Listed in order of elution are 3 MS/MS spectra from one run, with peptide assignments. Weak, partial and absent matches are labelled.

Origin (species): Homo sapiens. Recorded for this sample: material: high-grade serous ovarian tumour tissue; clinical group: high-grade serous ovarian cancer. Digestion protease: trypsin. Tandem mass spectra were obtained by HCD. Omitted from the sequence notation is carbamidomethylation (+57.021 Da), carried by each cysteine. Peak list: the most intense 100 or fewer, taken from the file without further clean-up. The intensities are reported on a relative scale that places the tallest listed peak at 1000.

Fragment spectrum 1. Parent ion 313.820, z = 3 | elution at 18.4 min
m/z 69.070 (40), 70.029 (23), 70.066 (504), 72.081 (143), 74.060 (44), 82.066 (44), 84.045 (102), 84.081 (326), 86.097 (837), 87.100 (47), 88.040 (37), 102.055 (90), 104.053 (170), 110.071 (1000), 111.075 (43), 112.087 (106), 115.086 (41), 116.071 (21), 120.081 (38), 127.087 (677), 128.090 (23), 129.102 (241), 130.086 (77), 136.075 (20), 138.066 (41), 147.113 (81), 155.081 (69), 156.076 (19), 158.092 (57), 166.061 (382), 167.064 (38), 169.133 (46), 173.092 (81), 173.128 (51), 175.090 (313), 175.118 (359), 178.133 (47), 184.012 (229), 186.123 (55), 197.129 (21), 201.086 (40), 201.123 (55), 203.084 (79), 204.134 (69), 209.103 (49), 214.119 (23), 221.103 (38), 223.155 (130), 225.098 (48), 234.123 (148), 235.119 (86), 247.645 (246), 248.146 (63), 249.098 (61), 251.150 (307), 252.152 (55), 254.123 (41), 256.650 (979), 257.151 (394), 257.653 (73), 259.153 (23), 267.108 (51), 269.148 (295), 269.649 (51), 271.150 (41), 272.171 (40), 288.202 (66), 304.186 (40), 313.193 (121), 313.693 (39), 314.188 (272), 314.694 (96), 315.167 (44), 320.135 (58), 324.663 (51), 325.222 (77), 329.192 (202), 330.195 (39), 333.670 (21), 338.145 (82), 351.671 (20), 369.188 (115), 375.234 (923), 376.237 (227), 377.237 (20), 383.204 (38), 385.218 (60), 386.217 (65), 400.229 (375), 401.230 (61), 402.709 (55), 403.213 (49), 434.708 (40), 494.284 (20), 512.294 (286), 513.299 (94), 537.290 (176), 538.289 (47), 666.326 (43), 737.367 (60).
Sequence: AMAEHAGPR
Match probability: 0.99
Molecular formula: C38H62N14O12S
Assignments: y1 +R 175.118 | y2 +P 272.171 | y3 +G 329.192 | y4 +A 400.229 | y5 +H 537.290 | y5++ 269.148 | y6 +E 666.326 | y6++ 333.670 | y7 +A 737.367 | y7++ 369.188 | y8++ +M 434.708 | b2 +AM 203.084 | y1-NH3 158.092 | y4-NH3 383.204 | y6-H2O++ 324.663 | a2 175.090 | internal AEH-H2O 320.135 | internal AEH 338.145 | imm(P) 70.066 | imm(E-H2O) 84.045 | imm(E) 102.055 | imm(M) 104.053 | imm(H) 110.071 | imm(R-NH3) 112.087 | imm(H) 13C 111.075 | y5++ 13C 269.649 | y3 13C 330.195 | y4 13C 401.230 | y5 13C 538.289

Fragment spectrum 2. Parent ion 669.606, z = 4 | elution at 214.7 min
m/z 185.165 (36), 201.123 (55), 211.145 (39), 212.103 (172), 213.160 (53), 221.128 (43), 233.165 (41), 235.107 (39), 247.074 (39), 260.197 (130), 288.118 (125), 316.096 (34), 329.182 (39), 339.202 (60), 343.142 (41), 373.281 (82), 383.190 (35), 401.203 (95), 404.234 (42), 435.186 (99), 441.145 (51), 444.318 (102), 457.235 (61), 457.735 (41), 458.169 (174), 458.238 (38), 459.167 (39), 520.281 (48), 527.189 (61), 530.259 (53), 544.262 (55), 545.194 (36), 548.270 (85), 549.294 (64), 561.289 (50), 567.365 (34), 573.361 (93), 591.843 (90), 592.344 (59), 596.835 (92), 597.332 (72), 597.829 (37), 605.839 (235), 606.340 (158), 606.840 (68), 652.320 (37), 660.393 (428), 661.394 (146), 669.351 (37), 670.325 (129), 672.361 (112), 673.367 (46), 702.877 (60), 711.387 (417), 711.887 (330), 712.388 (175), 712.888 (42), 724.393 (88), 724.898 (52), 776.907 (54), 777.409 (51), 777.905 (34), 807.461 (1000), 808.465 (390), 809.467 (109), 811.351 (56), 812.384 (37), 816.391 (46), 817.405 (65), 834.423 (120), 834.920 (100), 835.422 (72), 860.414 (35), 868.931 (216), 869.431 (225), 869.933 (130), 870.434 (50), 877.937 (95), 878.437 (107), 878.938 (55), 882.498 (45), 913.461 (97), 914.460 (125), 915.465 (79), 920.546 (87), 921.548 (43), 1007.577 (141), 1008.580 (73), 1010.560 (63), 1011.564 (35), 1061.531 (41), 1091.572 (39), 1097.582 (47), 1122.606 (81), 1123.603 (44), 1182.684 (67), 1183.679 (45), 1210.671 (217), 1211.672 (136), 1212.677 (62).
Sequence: RLCNKPIQSLPNMDSIFSEALLK isolated at M+1
Match probability: 0.90
Molecular formula: C117H196N32O35S2
Assignments: y2 +LK 260.197 | y3 +L 373.281 | y4 +A 444.318 | y5 +E 573.361 | y6 +S 660.393 | y7 +F 807.461 | y7++ 404.234 | y8 +I 920.546 | y9 +S 1007.577 | y10 +D 1122.606 | b4 544.262 | b5 +K 672.361 | b7 +PI 882.498 | b8 +Q 1010.560 | b9 +S 1097.582 | b9++ 549.294 | b10 +L 1210.671 | b10++ 605.839 | b12++ +PN 711.387 | b13++ +M 776.907 | b14++ +D 834.423 | b15++ +S 877.937 | b10-H2O++ 596.835 | b12-NH3++ 702.877 | b15-H2O++ 868.931 | a10 1182.684 | internal SL 201.123 | internal PI 211.145 | internal PN 212.103 | internal FS 235.107 | internal MD 247.074 | internal SEA 288.118 | internal IQS 329.182 | internal PIQ 339.202 | internal PNM 343.142 | internal SEAL 401.203 | internal FSEA 435.186 | internal PNMD 458.169 | b10-H2O++ 13C 597.332 | b10-H2O++ 13C2 597.829 | b10++ 13C 606.340 | b10++ 13C2 606.840 | y6 13C 661.394 | b5 13C 673.367 | b12++ 13C 711.887 | b12++ 13C2 712.388 | b12++ 13C3 712.888 | b13++ 13C 777.409 | b13++ 13C2 777.905 | y7 13C 808.465 | y7 13C2 809.467 | b14++ 13C 834.920 | b14++ 13C2 835.422 | b15-H2O++ 13C 869.431 | b15-H2O++ 13C2 869.933 | b15-H2O++ 13C3 870.434 | b15++ 13C 878.437 | b15++ 13C2 878.938 | y8 13C 921.548 | y9 13C 1008.580 | b8 13C 1011.564 | y10 13C 1123.603 | a10 13C 1183.679 | b10 13C 1211.672 | b10 13C2 1212.677

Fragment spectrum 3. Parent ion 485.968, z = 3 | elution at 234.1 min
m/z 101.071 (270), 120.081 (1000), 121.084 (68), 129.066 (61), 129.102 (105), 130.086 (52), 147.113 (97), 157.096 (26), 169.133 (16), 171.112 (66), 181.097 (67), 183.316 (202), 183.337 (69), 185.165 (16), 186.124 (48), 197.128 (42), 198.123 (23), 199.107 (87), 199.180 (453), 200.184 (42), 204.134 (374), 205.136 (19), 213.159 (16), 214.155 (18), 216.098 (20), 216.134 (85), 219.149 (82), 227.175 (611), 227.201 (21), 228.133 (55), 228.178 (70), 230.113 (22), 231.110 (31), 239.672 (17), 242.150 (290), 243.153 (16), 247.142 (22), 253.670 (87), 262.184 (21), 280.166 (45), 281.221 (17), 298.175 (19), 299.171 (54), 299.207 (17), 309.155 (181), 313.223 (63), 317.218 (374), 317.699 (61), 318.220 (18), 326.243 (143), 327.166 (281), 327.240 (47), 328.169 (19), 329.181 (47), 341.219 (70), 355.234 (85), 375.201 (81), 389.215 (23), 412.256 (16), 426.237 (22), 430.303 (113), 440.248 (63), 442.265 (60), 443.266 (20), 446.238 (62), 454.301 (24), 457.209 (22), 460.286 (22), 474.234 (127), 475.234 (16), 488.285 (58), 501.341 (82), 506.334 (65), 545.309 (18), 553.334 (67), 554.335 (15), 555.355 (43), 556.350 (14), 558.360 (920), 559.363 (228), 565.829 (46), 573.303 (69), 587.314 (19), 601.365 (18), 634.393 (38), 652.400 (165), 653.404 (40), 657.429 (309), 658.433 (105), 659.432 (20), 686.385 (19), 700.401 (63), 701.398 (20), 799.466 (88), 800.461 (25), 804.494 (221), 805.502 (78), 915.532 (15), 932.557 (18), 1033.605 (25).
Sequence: LLVPTQFVGAIIGK
Match probability: 0.50
Other candidates: ILVPTQFVGAIIGK, 0.50
Leucine and isoleucine cannot be told apart here.
Assignments under the best match: y1 +K 147.113 | y2 +G 204.134 | y3 +I 317.218 | y4 +I 430.303 | y5 +A 501.341 | y6 +G 558.360 | y7 +V 657.429 | y8 +F 804.494 | y9 +Q 932.557 | y10 +T 1033.605 | y11++ +P 565.829 | b2 +LL 227.175 | b3 +V 326.243 | b6 +PTQ 652.400 | b7 +F 799.466 | y1-H2O 129.102 | y1-NH3 130.086 | y2-H2O 186.124 | y3-H2O 299.207 | y9-NH3 915.532 | b5-H2O 506.334 | b6-H2O 634.393 | a2 199.180 | internal GA 129.066 | internal VG 157.096 | internal VP-CO 169.133 | internal IG 171.112 | internal PT-H2O 181.097 | internal LV-CO 185.165 | internal VP 197.128 | internal PT 199.107 | internal LV 213.159 | internal FV-CO 219.149 | internal VGA 228.133 | internal TQ 230.113 | internal GAI 242.150 | internal FV 247.142 | internal VPT-H2O 280.166 | internal VPT 298.175 | internal PTQ-H2O 309.155 | internal PTQ 327.166 | internal VGAI 341.219 | internal GAII 355.234 | internal QFV 375.201 | internal VPTQ 426.237 | internal PTQF 474.234 | internal PTQFV 573.303 | imm(Q) 101.071 | imm(F) 120.081 | imm(F) 13C 121.084 | a2 13C 200.184 | y2 13C 205.136 | b2 13C 228.178 | internal GAI 13C 243.153 | y3 13C 318.220 | internal PTQ 13C 328.169 | internal PTQF 13C 475.234 | y6 13C 559.363 | b6 13C 653.404 | y7 13C 658.433 | y7 13C2 659.432 | y8 13C 805.502